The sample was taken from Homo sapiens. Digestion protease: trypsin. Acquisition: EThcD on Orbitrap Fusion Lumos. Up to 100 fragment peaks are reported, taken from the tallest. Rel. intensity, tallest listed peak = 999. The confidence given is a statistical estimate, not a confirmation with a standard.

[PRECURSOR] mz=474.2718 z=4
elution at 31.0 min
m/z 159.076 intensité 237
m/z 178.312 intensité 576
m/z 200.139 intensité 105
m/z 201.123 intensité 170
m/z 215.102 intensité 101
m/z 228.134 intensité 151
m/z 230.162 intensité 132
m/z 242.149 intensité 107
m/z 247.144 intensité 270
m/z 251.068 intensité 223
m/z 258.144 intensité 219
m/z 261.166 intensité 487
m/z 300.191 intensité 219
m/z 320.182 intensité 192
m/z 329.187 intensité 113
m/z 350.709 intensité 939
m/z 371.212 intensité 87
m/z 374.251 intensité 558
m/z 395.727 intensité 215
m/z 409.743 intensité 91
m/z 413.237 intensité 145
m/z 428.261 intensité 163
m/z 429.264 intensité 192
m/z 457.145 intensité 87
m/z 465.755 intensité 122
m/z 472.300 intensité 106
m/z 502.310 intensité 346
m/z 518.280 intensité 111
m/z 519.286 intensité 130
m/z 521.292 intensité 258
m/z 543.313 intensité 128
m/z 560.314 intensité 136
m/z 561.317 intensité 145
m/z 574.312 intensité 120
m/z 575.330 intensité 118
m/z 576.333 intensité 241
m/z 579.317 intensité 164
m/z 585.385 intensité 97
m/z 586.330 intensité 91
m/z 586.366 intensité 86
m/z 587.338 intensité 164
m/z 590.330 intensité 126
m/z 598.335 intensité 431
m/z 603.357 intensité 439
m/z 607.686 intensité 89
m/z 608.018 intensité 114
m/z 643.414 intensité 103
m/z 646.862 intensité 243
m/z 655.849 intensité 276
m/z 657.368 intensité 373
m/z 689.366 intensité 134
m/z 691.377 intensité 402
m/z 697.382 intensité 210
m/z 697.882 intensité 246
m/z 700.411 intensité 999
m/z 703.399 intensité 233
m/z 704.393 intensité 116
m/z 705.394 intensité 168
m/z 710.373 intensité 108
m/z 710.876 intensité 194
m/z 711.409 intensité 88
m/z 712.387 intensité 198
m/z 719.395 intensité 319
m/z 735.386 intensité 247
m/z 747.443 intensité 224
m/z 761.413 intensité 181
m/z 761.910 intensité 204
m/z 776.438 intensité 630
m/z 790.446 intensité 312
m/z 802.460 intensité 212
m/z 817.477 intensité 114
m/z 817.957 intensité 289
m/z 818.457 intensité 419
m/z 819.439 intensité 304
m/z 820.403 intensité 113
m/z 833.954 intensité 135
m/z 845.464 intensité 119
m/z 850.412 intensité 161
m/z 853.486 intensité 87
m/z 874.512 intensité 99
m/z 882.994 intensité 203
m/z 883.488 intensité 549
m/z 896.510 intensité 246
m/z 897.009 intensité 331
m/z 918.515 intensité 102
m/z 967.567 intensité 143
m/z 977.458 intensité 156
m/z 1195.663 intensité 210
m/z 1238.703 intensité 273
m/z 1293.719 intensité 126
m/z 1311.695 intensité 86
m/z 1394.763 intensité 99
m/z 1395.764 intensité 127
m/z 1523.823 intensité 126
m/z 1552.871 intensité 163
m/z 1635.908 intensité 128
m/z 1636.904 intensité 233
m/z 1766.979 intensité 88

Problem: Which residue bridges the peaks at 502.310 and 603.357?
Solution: The observed gap, 101.047, agrees with the residue mass of threonine (T), 101.048.

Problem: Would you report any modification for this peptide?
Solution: No, none.

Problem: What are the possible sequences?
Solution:
1. SRLQTAPVPMPDLKNVK: 0.99

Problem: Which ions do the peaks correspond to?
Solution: 700.411 [z6] | 350.709 [z6 2+] | 776.438 [c14 2+] | 374.251 [c3] | 261.166 [c2] | 603.357 [c5] | 598.335 [c11 2+] | 818.457 [z15 2+ 13C] | 657.368 [b6] | 502.310 [c4] | 817.957 [z15 2+] | 655.849 [c12 2+] | 521.292 [y9 2+] | 697.882 [z13 2+ 13C] | 646.862 [z12 2+] | 1636.904 [z15+H 13C] | 697.382 [z13 2+] | 1195.663 [c11] | 761.910 [z14 2+ 13C] | 882.994 [c16 2+] | 712.387 [c13 2+] | 320.182 [b6-H2O 2+] | 761.413 [z14 2+] | 705.394 [y13 2+] | 413.237 [y11 3+] | 967.567 [c9] | 230.162 [z2] | 1635.908 [z15+H] | 1395.764 [z13+H 13C] | 1293.719 [z12+H] | 329.187 [b6 2+] | 242.149 [int. LQ] | 472.300 [z4] | 1394.763 [z13+H] | 585.385 [z5] | 586.330 [b5] | 853.486 [b8]